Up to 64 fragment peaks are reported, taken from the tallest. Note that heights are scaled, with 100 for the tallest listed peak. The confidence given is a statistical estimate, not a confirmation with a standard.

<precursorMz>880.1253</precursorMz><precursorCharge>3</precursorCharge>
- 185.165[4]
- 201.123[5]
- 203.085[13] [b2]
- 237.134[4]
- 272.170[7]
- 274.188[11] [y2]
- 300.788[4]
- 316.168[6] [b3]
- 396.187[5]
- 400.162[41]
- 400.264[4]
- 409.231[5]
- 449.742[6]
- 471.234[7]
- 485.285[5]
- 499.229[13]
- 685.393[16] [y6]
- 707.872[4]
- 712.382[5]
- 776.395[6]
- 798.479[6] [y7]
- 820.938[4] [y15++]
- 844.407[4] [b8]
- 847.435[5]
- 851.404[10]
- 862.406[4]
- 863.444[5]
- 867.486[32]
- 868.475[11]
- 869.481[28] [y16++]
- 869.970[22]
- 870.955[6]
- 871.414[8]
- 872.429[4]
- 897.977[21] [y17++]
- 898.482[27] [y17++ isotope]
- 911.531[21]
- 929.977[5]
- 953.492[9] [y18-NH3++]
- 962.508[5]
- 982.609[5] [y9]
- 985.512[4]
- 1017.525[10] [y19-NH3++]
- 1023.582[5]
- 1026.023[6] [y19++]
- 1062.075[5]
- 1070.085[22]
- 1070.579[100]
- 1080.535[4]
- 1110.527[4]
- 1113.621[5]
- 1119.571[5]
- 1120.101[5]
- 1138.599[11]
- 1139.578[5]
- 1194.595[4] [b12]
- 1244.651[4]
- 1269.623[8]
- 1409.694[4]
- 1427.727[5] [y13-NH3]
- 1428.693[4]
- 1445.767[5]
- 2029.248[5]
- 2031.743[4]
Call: MALSGQQQGPPVAEMMLALGPKEVR (fairly confident)
Mods: none
Explained intensity: 27%
Cleavages seen: 11 of 24
Stretches of unproven order: M1-A2, S4-Q6, P11-V12, A13-M16, L17-A18, G20-E23, V24-R25

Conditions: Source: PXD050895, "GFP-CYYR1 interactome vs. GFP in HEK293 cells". The sample under study is from Homo sapiens. Sample conditions: strain: HEK293; material: cell lysate; extract: GFP-Trap affinity pull-down. Cleaved with trypsin. Precursors were fragmented using HCD; instrument: Q Exactive HF-X.